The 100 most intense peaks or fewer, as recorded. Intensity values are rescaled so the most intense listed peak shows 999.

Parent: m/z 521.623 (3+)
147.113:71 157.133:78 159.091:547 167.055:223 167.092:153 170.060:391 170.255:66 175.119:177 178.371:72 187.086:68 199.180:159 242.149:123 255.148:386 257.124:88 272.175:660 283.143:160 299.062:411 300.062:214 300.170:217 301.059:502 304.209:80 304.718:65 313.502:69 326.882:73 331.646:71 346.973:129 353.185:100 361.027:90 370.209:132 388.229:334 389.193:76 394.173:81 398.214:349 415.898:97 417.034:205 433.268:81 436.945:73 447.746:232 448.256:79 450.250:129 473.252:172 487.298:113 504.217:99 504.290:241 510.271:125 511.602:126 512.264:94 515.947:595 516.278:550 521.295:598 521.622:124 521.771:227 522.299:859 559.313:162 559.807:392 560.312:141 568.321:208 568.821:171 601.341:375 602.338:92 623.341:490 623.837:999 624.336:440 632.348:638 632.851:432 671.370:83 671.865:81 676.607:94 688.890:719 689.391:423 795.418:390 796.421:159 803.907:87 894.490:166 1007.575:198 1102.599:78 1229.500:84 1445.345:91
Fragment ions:
175.119 → y1+ +R
388.229 → y4+ +GVG
487.298 → y5+ +V
601.341 → y6+ +N
795.418 → y7+ +H[Carbamidomethyl]
398.214 → y7++
894.490 → y8+ +V
447.746 → y8++
1007.575 → y9+ +L
504.290 → y9++
568.321 → y10++ +Q
632.348 → y11++ +Q
688.890 → y12++ +L
300.170 → b2+ +WL
559.807 → y10-NH3++
623.837 → y11-NH3++
473.252 → b7-NH3++
272.175 → a2+
515.947 → p-NH3+++
521.622 → p+++
242.149 → internal LQ
257.124 → internal QQ
370.209 → internal LQQ
159.091 → imm. W
516.278 → p-NH3+++ isotope
560.312 → y10-NH3++ isotope
568.821 → y10++ isotope
624.336 → y11-NH3++ isotope
632.851 → y11++ isotope
689.391 → y12++ isotope
796.421 → y7+ isotope
First choice: WLQQLVH[Carbamidomethyl]NVGVGR [0.90]
Modifications: carbamidomethylation on H7; Formula: C70H111N23O18; Calculated monoisotopic mass: 1561.8477 Da; Intensity explained: 57%; Bonds covered: 10 of 12; Precursor neutral mass: 1561.847 Da; Stretches of unproven order: G10-G12

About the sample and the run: The sample was prepared from Arabidopsis thaliana. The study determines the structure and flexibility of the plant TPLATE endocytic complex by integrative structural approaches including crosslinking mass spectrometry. The digestion used trypsin.